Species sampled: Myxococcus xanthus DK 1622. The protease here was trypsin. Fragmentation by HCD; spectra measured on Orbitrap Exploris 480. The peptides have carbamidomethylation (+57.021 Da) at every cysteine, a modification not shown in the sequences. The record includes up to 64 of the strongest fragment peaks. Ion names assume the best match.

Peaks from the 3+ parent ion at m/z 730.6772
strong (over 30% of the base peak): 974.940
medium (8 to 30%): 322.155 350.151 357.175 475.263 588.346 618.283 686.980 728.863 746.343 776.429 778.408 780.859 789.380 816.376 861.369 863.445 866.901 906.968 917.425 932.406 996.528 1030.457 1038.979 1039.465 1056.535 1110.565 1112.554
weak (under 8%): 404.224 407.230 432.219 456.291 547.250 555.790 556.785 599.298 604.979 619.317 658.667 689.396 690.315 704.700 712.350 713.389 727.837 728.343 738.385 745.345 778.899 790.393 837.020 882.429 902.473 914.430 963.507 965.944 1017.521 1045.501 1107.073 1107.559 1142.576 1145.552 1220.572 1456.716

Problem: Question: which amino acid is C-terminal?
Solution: R, arginine.

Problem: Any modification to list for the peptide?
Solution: None.

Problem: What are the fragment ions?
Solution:
ion	m/z
y4	432.219
y5	547.250
y6	618.283
y8	746.343
y9	861.369
y10	932.406
y11	1045.501
b6	690.315
b7	789.380
b8	902.473
b10	1145.552
y8-H2O	728.343

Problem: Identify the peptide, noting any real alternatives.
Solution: {"FVEQADVLDQLADGAADEGAR": 0.90}

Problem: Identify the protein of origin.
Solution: Adventurous gliding motility protein AgmK (agmK, Q1D2V1), residues 1303 to 1323.

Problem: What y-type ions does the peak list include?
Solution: y4, y5, y6, y8, y9, y10 and y11.